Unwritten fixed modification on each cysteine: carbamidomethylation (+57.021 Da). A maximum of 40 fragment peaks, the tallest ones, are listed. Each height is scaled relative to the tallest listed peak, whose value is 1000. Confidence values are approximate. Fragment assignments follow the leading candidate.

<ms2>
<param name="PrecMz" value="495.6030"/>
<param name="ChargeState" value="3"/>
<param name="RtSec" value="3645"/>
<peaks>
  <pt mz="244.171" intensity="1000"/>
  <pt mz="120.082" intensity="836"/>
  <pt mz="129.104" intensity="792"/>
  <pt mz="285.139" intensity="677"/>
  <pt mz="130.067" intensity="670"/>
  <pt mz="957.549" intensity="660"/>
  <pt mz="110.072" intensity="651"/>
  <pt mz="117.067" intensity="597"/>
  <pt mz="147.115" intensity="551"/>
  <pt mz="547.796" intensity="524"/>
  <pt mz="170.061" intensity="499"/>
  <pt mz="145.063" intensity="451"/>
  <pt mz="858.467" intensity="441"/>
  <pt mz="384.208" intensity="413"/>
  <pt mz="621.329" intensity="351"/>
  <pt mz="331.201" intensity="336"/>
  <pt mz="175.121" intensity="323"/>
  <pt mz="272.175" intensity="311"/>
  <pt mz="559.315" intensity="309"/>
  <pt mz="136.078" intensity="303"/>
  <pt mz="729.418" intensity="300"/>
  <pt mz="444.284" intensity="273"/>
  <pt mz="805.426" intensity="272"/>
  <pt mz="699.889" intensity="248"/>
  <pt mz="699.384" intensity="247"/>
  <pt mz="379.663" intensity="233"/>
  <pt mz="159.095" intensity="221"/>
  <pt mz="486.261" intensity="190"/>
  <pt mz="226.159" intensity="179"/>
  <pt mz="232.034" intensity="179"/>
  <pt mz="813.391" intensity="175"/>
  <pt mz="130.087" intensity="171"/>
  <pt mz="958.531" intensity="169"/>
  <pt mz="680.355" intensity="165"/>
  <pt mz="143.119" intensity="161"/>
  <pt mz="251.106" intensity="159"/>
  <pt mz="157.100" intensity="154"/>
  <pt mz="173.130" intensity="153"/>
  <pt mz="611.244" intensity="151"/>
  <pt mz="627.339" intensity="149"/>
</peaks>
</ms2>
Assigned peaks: 110.072 immonium H; 117.067 a2; 120.082 immonium F; 129.104 y1-18; 130.087 y1-17; 145.063 b2; 147.115 y1; 157.100 y3-18^2+; 226.159 y2-18; 244.171 y2; 285.139 internal-FH; 331.201 y3; 384.208 internal-VFH; 444.284 y4; 547.796 y10^2+; 559.315 y5; 621.329 y11^2+; 627.339 b6; 699.384 y13^2+; 699.889 y13^2+ M+1; 729.418 y7; 813.391 b8; 858.467 y8; 957.549 y9
Candidates, best first:
1) SGVFHVEGLDLSPK (0.99)
Mods: none
Chemical formula: C67H105N17O21
Theoretical neutral mass: 1483.7671 Da
Taxon: Homo sapiens

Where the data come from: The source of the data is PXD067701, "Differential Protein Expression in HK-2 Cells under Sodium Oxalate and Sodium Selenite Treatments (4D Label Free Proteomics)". Sample species: Homo sapiens. Recorded for this sample: strain: HK-2; material: cells; treatment: sodium oxalate. The proteins were cleaved with trypsin. The instrument was Q Exactive, and the fragmentation method was HCD.